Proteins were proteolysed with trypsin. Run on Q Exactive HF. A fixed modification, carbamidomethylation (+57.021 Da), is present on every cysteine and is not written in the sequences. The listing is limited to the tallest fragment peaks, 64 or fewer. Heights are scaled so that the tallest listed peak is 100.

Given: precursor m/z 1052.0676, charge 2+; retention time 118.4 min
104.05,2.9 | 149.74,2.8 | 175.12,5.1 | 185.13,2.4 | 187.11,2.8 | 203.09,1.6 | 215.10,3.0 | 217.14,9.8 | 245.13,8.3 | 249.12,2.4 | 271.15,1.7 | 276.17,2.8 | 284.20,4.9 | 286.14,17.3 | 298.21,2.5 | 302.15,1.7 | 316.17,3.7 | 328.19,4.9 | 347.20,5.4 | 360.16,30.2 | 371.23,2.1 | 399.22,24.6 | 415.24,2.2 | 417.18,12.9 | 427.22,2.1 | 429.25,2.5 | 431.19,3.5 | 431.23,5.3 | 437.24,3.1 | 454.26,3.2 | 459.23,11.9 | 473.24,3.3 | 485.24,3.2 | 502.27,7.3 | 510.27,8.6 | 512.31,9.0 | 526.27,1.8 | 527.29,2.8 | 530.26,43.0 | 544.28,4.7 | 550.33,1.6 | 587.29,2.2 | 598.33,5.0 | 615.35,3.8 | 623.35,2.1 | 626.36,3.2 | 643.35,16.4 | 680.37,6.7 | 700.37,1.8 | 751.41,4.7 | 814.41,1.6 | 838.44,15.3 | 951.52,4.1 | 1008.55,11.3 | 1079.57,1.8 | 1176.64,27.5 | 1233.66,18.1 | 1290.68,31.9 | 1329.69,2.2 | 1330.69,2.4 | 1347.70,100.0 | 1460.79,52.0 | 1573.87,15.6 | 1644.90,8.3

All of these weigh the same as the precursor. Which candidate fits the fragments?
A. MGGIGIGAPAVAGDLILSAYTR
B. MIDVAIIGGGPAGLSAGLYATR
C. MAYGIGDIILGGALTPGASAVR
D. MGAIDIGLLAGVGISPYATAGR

MIDVAIIGGGPAGLSAGLYATR, candidate B.

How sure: secure
Annotated peaks: 104.05 imm M; 175.12 y1; 185.13 internal-AI; 187.11 internal-DV-CO; 215.10 internal-DV; 217.14 a2; 245.13 b2; 276.17 y2; 284.20 internal-VAI; 286.14 internal-DVA; 298.21 internal-AII; 328.19 internal-IDV; 347.20 y3; 360.16 b3; 399.22 internal-IDVA; 431.23 a4; 459.23 b4; 502.27 a5; 510.27 y4; 530.26 b5; 615.35 a6; 623.35 y5; 643.35 b6; 680.37 y6; 751.41 y7; 838.44 y8; 951.52 y9; 1008.55 y10; 1176.64 y12; 1233.66 y13; 1290.68 y14; 1329.69 y15-H2O; 1330.69 y15-H2O M+1; 1347.70 y15; 1460.79 y16; 1573.87 y17; 1644.90 y18